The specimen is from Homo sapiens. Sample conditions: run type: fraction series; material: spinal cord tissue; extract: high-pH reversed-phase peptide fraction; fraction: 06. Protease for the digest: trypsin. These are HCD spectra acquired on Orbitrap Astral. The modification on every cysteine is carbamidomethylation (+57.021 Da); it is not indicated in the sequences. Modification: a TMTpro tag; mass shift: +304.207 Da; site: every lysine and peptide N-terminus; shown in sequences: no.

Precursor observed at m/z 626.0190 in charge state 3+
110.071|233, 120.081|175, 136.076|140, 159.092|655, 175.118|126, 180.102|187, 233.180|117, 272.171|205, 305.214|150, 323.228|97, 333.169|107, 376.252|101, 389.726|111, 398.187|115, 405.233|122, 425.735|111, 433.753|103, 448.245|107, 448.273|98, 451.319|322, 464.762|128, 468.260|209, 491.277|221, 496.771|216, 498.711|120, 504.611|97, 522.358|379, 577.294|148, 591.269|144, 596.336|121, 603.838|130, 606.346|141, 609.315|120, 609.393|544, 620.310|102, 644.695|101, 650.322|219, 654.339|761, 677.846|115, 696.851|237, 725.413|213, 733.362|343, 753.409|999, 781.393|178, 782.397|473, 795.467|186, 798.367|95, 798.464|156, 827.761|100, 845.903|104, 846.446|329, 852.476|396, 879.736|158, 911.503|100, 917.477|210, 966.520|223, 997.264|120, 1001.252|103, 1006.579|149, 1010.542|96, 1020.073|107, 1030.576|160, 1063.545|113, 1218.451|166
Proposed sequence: ADYVVTGAWSAK, very high, 99%
Modified residues: only the fixed ones; Elemental formula: C74[13C]14H136N16[15N]4O24; Calculated mass: 1875.0387 Da; Share of listed intensity explained: 42%; From protein: Phosphoserine aminotransferase (PSAT1, Q9Y617); Protein positions: 99-110; Species: Homo sapiens; Measured neutral mass: 1875.035 Da
Peak labels: 451.32 is y1+, 522.36 is y2+, 609.39 is y3+, 795.47 is y4+, 433.75 is y5++, 376.25 is b1+, 491.28 is b2+, 654.34 is b3+, 753.41 is b4+, 852.48 is b5+, 1010.54 is b7+, 389.73 is y4-NH3++, 725.41 is a4+, 136.08 is immonium Y, 159.09 is immonium W, 305.21 is tag ion